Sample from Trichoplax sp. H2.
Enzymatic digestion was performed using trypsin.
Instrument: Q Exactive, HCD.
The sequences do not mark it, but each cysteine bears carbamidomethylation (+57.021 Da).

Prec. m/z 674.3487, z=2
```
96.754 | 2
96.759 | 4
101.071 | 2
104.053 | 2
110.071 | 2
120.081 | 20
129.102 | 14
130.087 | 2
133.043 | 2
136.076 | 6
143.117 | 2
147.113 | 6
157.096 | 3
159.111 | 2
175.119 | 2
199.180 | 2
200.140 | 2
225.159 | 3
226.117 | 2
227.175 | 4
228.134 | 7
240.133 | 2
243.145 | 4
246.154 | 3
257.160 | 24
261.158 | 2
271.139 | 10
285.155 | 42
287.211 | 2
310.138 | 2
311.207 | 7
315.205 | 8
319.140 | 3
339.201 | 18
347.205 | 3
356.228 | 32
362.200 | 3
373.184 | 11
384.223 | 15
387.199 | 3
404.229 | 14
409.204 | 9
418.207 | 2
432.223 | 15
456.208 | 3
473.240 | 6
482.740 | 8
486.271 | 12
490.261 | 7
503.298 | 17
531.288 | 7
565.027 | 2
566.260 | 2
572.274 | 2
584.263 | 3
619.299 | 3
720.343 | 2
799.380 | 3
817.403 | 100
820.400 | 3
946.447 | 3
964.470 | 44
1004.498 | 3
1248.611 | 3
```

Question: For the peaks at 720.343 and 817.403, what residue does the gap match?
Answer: Spacing 97.060 -> proline (P), residue mass 97.053.

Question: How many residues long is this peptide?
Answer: The peptide is 13 residues long.

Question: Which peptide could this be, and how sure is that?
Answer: VGGGLFPTEQQSK (almost certain, 99%)

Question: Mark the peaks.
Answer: y1 (147.113), y3 (362.200), y4 (490.261), y5 (619.299), y6 (720.343), y7 (817.403), y7++ (409.204), y8 (964.470), y8++ (482.740), y12 (1248.611), b2 (157.096), b4 (271.139), b5 (384.223), b6 (531.288), y1-NH3 (130.087), y4-NH3 (473.240), y7-H2O (799.380), y8-H2O (946.447), a2 (129.102), a4 (243.145), a5 (356.228), a6 (503.298), int GGL (228.134), int LF (261.158), int GGGL (285.155), int PTEQ (456.208), int PTEQQ (584.263), imm. Q (101.071), imm. F (120.081)

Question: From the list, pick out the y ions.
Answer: y1, y3, y4, y5, y6, y7, y8 and y12.